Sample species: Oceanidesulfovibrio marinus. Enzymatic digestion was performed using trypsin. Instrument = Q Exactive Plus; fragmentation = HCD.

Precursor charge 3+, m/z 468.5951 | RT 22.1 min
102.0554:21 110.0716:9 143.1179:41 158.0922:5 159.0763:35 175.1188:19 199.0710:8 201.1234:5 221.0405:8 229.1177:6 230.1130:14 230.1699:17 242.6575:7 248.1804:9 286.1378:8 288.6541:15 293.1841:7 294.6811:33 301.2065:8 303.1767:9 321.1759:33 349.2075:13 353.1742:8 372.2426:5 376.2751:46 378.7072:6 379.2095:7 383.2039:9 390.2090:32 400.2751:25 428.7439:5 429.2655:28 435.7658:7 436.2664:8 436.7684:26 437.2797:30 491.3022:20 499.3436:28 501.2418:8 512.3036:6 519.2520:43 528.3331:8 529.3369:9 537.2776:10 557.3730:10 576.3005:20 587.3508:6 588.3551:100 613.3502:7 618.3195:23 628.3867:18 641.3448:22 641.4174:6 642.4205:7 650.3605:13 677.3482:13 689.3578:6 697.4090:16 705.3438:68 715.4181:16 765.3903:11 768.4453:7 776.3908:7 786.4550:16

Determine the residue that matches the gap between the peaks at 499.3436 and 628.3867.
It works out to 129.0431, which fits glutamate (E) (residue mass 129.0426).

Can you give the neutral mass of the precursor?
1402.763 Da, the result of (m/z minus 1.00728) times 3.

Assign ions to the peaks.
175.1188 (y1+); 303.1767 (y3+); 390.2090 (y4+); 519.2520 (y5+); 618.3195 (y6+); 689.3578 (y7+); 776.3908 (y8+); 301.2065 (b1+); 400.2751 (b2+); 499.3436 (b3+); 628.3867 (b4+); 715.4181 (b5+); 786.4550 (b6+); 158.0922 (y1-NH3+); 501.2418 (y5-H2O+); 697.4090 (b5-H2O+); 768.4453 (b6-H2O+); 102.0554 (E immonium); 230.1699 (cleaved tag)

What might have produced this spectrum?
[+229.1629]-AVVESAVESGAR
Conf.: 99%
Likely also present: [+229.1629]-AAGM[+15.9949]ELPDK[+229.1629] (3+), giving 372.2426 (b2+); 376.2751 (y1+); 429.2655 (b3+); 491.3022 (y2+); 576.3005 (b4+); 588.3551 (y3+); 705.3438 (b5+)